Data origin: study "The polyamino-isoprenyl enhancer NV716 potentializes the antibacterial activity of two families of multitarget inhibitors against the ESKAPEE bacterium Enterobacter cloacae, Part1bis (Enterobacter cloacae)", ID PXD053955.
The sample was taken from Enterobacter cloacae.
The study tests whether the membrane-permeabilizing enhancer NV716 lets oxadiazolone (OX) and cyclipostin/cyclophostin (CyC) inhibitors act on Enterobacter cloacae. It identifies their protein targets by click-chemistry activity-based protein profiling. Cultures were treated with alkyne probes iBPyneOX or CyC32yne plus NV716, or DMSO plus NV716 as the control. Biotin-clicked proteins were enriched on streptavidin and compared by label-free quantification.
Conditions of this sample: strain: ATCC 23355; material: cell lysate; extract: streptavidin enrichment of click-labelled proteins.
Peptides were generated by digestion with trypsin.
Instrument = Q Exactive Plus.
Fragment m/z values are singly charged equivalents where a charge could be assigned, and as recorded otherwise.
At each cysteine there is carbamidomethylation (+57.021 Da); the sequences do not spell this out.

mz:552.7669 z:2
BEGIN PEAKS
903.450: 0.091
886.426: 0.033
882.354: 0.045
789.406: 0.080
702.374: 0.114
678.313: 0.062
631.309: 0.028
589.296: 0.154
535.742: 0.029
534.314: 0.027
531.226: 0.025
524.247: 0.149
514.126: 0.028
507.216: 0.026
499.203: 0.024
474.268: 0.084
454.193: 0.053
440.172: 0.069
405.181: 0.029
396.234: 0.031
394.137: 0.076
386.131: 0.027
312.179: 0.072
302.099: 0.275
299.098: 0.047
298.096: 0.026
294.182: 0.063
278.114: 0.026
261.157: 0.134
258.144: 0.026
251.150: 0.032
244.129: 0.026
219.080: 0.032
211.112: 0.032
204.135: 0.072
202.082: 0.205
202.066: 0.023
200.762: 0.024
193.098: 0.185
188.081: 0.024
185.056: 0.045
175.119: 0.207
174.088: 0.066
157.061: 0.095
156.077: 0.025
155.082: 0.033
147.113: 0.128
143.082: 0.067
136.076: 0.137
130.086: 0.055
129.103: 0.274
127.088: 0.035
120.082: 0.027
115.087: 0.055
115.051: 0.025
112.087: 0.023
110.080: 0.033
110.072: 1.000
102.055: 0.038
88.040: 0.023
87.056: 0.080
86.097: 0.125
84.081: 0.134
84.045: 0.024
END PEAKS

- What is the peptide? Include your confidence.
  SNNSLDNVNK (confidence 99%)

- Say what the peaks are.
  y1 147.113
y2 261.157
y4 474.268
y5 589.296
y6 702.374
y7 789.406
y8 903.450
b2 202.082
y1-H2O 129.103
y1-NH3 130.086
y2-NH3 244.129
y8-NH3 886.426
b2-NH3 185.056
b3-NH3 299.098
b4-NH3 386.131
a2 174.088
imm K-NH3 84.081
imm L/I 86.097
imm N 87.056
imm D 88.040

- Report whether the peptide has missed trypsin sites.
  Zero missed sites.

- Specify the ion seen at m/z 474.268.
  m/z 474.268 corresponds to y4, i.e. the last 4 residues (NVNK), charge 1+.

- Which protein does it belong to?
  Methyl-accepting chemotaxis protein (P3S46_21415, A0AAW6NTK9), residues 32 to 41; number of other genes with the same peptide: 11.